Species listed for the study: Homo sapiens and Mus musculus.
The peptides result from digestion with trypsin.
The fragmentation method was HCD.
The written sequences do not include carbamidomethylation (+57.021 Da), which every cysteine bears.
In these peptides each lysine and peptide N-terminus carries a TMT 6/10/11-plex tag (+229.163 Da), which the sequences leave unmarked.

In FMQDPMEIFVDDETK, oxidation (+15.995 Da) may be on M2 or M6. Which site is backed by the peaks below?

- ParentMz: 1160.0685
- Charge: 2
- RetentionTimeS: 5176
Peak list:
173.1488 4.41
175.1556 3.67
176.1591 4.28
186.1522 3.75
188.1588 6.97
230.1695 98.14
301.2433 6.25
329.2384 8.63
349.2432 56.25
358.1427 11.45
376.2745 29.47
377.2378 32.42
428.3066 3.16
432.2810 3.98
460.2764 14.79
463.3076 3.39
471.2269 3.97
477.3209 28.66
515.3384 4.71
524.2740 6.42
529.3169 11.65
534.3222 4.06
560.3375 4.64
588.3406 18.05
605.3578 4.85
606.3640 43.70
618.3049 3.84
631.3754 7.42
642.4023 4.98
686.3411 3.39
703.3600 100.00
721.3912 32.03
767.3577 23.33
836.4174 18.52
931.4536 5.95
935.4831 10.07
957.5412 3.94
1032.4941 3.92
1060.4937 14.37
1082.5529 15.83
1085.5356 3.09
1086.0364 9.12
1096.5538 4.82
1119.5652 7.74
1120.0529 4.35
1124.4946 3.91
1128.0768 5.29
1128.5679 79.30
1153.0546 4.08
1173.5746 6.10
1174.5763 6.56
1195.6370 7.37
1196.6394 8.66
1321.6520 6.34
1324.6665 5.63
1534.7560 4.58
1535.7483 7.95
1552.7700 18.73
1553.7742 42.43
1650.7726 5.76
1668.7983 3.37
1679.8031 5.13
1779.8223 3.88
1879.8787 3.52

M2, not M6, is consistent with b2 at 524.2740, b4 at 767.3577 and y11 at 1552.7700. Result: site M2, FM[+15.9949]QDPMEIFVDDETK.

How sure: very strong, 99%
Assigned peaks:
703.3600	b4-CH4SO
230.1695	cleaved tag
349.2432	a1
606.3640	y3
377.2378	b1
721.3912	y4
376.2745	y1
477.3209	y2
767.3577	b4
1552.7700	y11
836.4174	y5
1082.5529	y7
460.2764	b2-CH4SO
1060.4937	b7-CH4SO
358.1427	internal-PME
935.4831	y6
1196.6394	y8 isotope
1535.7483	y11-NH3
1195.6370	y8
1174.5763	b8-CH4SO isotope
524.2740	b2
1173.5746	b8-CH4SO
931.4536	b6-CH4SO
1650.7726	y12-NH3
1534.7560	y11-H2O
471.2269	internal-PMEI
1124.4946	b7